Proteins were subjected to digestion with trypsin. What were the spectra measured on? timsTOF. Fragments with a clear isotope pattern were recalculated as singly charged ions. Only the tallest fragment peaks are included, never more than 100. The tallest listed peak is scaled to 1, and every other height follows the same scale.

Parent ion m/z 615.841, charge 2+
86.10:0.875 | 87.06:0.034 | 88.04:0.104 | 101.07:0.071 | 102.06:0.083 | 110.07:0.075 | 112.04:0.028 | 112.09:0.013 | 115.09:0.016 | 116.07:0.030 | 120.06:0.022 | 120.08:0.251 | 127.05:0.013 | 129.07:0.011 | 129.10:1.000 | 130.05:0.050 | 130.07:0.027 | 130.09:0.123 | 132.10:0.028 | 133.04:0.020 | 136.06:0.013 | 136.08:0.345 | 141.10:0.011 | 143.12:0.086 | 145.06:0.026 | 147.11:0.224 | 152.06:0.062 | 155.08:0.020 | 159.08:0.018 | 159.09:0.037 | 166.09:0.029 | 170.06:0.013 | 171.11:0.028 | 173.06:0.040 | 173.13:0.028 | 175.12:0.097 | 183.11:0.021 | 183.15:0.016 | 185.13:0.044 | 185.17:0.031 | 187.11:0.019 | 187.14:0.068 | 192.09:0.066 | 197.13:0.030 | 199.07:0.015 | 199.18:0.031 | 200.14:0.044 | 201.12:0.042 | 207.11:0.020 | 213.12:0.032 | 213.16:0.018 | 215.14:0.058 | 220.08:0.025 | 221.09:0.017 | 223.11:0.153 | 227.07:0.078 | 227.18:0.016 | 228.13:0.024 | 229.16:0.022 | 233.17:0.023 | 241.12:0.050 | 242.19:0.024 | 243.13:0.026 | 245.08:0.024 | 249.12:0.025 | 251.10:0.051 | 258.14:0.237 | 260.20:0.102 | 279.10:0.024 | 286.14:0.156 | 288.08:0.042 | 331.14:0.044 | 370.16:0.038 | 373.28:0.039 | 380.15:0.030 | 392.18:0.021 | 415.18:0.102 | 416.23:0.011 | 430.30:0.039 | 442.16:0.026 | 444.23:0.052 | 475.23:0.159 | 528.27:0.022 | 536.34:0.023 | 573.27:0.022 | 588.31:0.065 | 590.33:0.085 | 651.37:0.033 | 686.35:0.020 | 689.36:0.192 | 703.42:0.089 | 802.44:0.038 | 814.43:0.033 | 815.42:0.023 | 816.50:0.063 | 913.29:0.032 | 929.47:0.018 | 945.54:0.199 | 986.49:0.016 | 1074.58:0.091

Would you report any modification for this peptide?
Yes; carbamidomethylation on the N-terminus and carbamidomethylation on C6.

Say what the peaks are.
{"Imm-L/I": 86.10, "Imm-E": 102.06, "a1+": 129.10, "y1-NH3+": 130.09, "Imm-C(cam)": 133.04, "internal GL-CO": 143.12, "y1+": 147.11, "internal GL": 171.11, "internal II-CO": 199.18, "internal EI-CO": 215.14, "internal II": 227.18, "y2-H2O+": 242.19, "internal EI": 243.13, "a2+": 258.14, "y2+": 260.20, "b2+": 286.14, "internal IC[+57.0215]G": 331.14, "y3+": 373.28, "b3+": 415.18, "y4+": 430.30, "internal IIC[+57.0215]G": 444.23, "b4+": 528.27, "y5+": 590.33, "y6+": 703.42, "y7+": 816.50, "y8+": 945.54, "y9+": 1074.58}

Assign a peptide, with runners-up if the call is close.
[+57.0215]-VEEIIC[+57.0215]GLIK (highly likely)

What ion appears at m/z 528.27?
m/z 528.27 is due to b4+, that is, the first 4 residues (VEEI), charge 1+.

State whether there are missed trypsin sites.
Zero missed sites.

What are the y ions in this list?
y1, y2, y3, y4, y5, y6, y7, y8 and y9.